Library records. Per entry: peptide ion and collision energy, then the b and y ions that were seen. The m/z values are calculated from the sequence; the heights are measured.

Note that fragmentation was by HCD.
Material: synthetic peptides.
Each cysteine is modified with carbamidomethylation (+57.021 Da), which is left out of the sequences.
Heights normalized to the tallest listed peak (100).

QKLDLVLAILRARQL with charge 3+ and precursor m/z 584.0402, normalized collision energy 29
- 527.348:12.5 [y9++]
- 576.882:29.2 [y10++]
- 633.424:29.2 [y11++]
- 690.938:62.5 [y12++]
- 747.480:100.0 [y13++]
- 811.527:4.2 [y14++]

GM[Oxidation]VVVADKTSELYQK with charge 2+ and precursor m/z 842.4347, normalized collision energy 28
- 147.113:33.3 [y1]
- 205.064:66.7 [b2]
- 275.171:25.9 [y2]
- 304.133:92.6 [b3]
- 403.201:59.3 [b4]
- 438.235:18.5 [y3]
- 502.269:18.5 [b5]
- 551.319:14.8 [y4]
- 573.307:14.8 [b6]
- 641.338:18.5 [y11++]
- 690.872:51.9 [y12++]
- 740.406:44.4 [y13++]
- 813.924:18.5 [y14++]
- 868.441:25.9 [y7]
- 996.536:25.9 [y8]
- 1111.563:51.9 [y9]
- 1182.600:100.0 [y10]
- 1281.668:81.5 [y11]
- 1380.737:22.2 [y12]

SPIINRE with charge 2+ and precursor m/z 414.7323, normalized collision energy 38
- 185.092:20.0 [b2]
- 298.176:3.0 [b3]
- 304.162:5.0 [y2]
- 371.216:5.0 [y6++]
- 418.204:21.0 [y3]
- 531.289:100.0 [y4]
- 644.373:80.0 [y5]
- 741.425:6.0 [y6]

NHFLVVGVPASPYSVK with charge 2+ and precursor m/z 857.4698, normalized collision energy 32
- 147.113:4.0 [y1]
- 246.181:4.0 [y2]
- 252.109:100.0 [b2]
- 333.213:8.0 [y3]
- 399.178:84.0 [b3]
- 496.277:2.0 [y4]
- 512.262:49.0 [b4]
- 593.329:49.0 [y5]
- 611.330:35.0 [b5]
- 680.361:14.0 [y6]
- 710.398:13.0 [b6]
- 751.398:3.0 [y7]
- 767.420:14.0 [b7]
- 800.448:1.0 [y15++]
- 848.451:95.0 [y8]
- 866.488:17.0 [b8]
- 947.520:9.0 [y9]
- 1004.541:44.0 [y10]
- 1103.609:39.0 [y11]
- 1121.610:2.0 [b11]
- 1202.678:23.0 [y12]
- 1315.762:19.0 [y13]
- 1462.830:14.0 [y14]

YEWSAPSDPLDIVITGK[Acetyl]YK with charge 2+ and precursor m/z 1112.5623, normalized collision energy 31
- 147.113:3.0 [y1]
- 293.113:85.0 [b2]
- 310.176:15.0 [y2]
- 479.193:21.0 [b3]
- 480.282:7.0 [y3]
- 537.303:33.0 [y4]
- 566.225:21.0 [b4]
- 637.262:18.0 [b5]
- 638.351:67.0 [y5]
- 644.879:5.0 [y11++]
- 751.435:58.0 [y6]
- 794.435:20.0 [y14++]
- 829.954:11.0 [y15++]
- 850.503:48.0 [y7]
- 963.587:29.0 [y8]
- 1078.614:19.0 [y9]
- 1191.698:3.0 [y10]
- 1288.751:89.0 [y11]
- 1403.778:11.0 [y12]
- 1490.810:11.0 [y13]
- 1587.863:100.0 [y14]
- 1658.900:7.0 [y15]
- 1745.932:6.0 [y16]

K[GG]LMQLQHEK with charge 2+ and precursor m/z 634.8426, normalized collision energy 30
- 147.113:16.0 [y1]
- 276.155:10.0 [y2]
- 356.229:24.0 [b2]
- 413.214:27.0 [y3]
- 487.270:17.0 [b3]
- 541.273:14.0 [y4]
- 561.790:7.0 [b8++]
- 654.357:20.0 [y5]
- 782.416:25.0 [y6]
- 856.471:8.0 [b6]
- 913.456:100.0 [y7]
- 1026.540:28.0 [y8]

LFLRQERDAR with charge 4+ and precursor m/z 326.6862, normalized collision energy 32
- 175.119:23.0 [y1]
- 246.156:100.0 [y2]
- 259.146:5.0 [y4++]
- 261.160:2.0 [b2]
- 310.834:3.0 [y7+++]
- 323.667:2.0 [y5++]
- 348.528:20.0 [y8+++]
- 361.183:11.0 [y3]
- 387.696:10.0 [y6++]
- 397.551:57.0 [y9+++]
- 517.284:1.0 [y4]

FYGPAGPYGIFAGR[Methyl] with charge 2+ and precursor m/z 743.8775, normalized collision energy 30
- 189.135:5.0 [y1]
- 311.139:8.0 [b2]
- 317.193:5.0 [y3]
- 368.160:7.0 [b3]
- 447.745:22.0 [y8++]
- 464.262:29.0 [y4]
- 476.256:7.0 [y9++]
- 560.301:67.0 [y11++]
- 588.812:60.0 [y12++]
- 634.367:34.0 [y6]
- 797.430:17.0 [y7]
- 894.483:100.0 [y8]
- 951.505:98.0 [y9]
- 1022.542:50.0 [y10]
- 1119.595:24.0 [y11]
- 1176.616:50.0 [y12]

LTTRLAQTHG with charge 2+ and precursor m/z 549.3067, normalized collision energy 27
- 213.098:86.0 [y2]
- 215.139:7.0 [b2]
- 314.146:32.0 [y3]
- 392.737:5.0 [b7++]
- 442.204:5.0 [y4]
- 443.261:4.0 [b8++]
- 472.288:5.0 [b4]
- 492.765:16.0 [y9++]
- 511.791:86.0 [b9++]
- 513.242:7.0 [y5]
- 585.372:5.0 [b5]
- 626.326:7.0 [y6]
- 656.409:14.0 [b6]
- 784.468:48.0 [b7]
- 883.474:8.0 [y8]
- 885.515:100.0 [b8]
- 984.522:4.0 [y9]

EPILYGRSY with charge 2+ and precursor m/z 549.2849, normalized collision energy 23
- 182.081:17.0 [y1]
- 227.103:2.0 [b2]
- 269.113:4.0 [y2]
- 340.187:2.0 [b3]
- 379.695:8.0 [y6++]
- 425.214:3.0 [y3]
- 453.271:4.0 [b4]
- 482.236:100.0 [y4]
- 484.764:6.0 [y8++]
- 645.299:86.0 [y5]
- 758.383:36.0 [y6]
- 871.467:10.0 [y7]
- 916.489:3.0 [b8]

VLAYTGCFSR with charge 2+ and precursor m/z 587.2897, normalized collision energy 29
- 175.119:3.0 [y1]
- 213.160:50.0 [b2]
- 262.151:1.0 [y2]
- 284.197:20.0 [b3]
- 364.163:1.0 [y6++]
- 409.219:2.0 [y3]
- 445.695:4.0 [y7++]
- 447.260:1.0 [b4]
- 569.250:3.0 [y4]
- 626.271:26.0 [y5]
- 727.319:45.0 [y6]
- 890.383:43.0 [y7]
- 961.420:100.0 [y8]
- 1074.504:8.0 [y9]

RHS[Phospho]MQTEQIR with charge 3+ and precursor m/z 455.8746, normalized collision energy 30
- 147.587:10.0 [b2++]
- 175.119:23.0 [y1]
- 231.086:4.0 [b3++]
- 288.203:13.0 [y2]
- 294.167:49.0 [b2]
- 296.607:3.0 [b4++]
- 323.680:5.0 [y5++]
- 360.636:14.0 [b5++]
- 416.262:41.0 [y3]
- 461.166:4.0 [b3]
- 545.304:50.0 [y4]
- 646.352:100.0 [y5]
- 720.265:4.0 [b5]
- 774.410:22.0 [y6]
- 905.451:4.0 [y7]

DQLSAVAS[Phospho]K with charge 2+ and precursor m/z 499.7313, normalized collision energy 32
- 147.113:26.0 [y1]
- 244.093:100.0 [b2]
- 314.111:4.0 [y2]
- 357.177:8.0 [b3]
- 385.148:2.0 [y3]
- 484.217:4.0 [y4]
- 555.254:8.0 [y5]
- 642.286:20.0 [y6]
- 755.370:17.0 [y7]

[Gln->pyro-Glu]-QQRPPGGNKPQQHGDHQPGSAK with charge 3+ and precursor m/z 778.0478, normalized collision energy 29
- 147.113:4.0 [y1]
- 218.150:4.0 [y2]
- 305.182:4.0 [y3]
- 362.203:3.0 [y4]
- 396.199:17.0 [b3]
- 459.256:69.0 [y5]
- 517.244:6.0 [y10++]
- 522.273:3.0 [b10++]
- 586.302:3.0 [b11++]
- 587.315:4.0 [y6]
- 647.326:2.0 [b6]
- 650.331:6.0 [b12++]
- 693.829:32.0 [y13++]
- 718.861:29.0 [b13++]
- 724.374:20.0 [y7]
- 747.371:6.0 [b14++]
- 757.877:4.0 [y14++]
- 804.885:58.0 [b15++]
- 818.390:7.0 [b8]
- 839.401:3.0 [y8]
- 873.414:29.0 [b16++]
- 896.422:13.0 [y9]
- 937.444:100.0 [b17++]
- 946.485:24.0 [b9]
- 968.972:20.0 [y19++]
- 985.970:2.0 [b18++]
- 1014.481:4.0 [b19++]
- 1033.481:11.0 [y10]
- 1057.997:4.0 [b20++]
- 1093.515:6.0 [b21++]
- 1161.540:2.0 [y11]
- 1171.597:2.0 [b11]
- 1299.655:3.0 [b12]
- 1386.651:4.0 [y13]